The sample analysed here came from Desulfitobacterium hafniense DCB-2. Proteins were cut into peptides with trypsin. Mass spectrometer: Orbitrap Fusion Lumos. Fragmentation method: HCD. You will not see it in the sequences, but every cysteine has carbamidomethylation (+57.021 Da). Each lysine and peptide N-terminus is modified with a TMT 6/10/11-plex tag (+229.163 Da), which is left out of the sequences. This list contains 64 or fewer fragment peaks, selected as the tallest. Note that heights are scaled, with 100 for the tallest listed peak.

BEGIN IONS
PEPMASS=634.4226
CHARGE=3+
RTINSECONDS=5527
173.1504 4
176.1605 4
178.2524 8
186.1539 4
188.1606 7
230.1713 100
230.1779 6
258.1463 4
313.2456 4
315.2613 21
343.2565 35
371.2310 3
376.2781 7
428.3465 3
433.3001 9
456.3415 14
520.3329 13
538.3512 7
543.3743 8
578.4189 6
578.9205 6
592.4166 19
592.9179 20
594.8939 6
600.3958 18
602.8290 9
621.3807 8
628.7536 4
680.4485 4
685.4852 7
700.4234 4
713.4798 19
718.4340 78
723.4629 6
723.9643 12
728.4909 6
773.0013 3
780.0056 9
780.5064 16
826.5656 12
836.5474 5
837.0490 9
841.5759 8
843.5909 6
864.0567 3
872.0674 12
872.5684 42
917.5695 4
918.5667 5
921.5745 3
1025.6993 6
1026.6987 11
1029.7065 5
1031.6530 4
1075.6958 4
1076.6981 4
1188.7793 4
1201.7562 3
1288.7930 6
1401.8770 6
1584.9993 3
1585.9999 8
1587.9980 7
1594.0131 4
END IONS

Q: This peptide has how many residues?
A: 12 residues long.

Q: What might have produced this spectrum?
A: IISGILKPTSGK 99%

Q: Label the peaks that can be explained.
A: 230.17 is whole tag; 258.15 is internal ISG; 315.26 is a(1); 343.26 is b(1); 371.23 is internal ISGI; 376.28 is y(1); 428.35 is a(2); 433.30 is y(2); 456.34 is b(2); 520.33 is y(3); 538.35 is y(6)++; 543.37 is b(3); 592.42 is b(7)++; 592.92 is b(7)++ isotope; 594.89 is y(7)++; 600.40 is b(4); 621.38 is y(4); 685.49 is a(5); 700.42 is y(5)-H2O; 713.48 is b(5); 718.43 is y(5); 723.46 is y(10)++; 780.01 is y(11)++; 780.51 is y(11)++ isotope; 826.57 is b(6); 1075.70 is y(6); 1076.70 is y(6) isotope; 1188.78 is y(7)

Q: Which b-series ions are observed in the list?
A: b1, b2, b3, b4, b5, b6 and b7.

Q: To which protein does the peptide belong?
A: ABC transporter related (Dhaf_4465, B8FVR6), residues 76 to 87.

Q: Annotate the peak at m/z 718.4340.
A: Peak at m/z 718.4340, assigned y(5): the last 5 residues (PTSGK), charge 1+.

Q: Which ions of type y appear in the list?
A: y1, y2, y3, y4, y5, y6, y7, y10 and y11.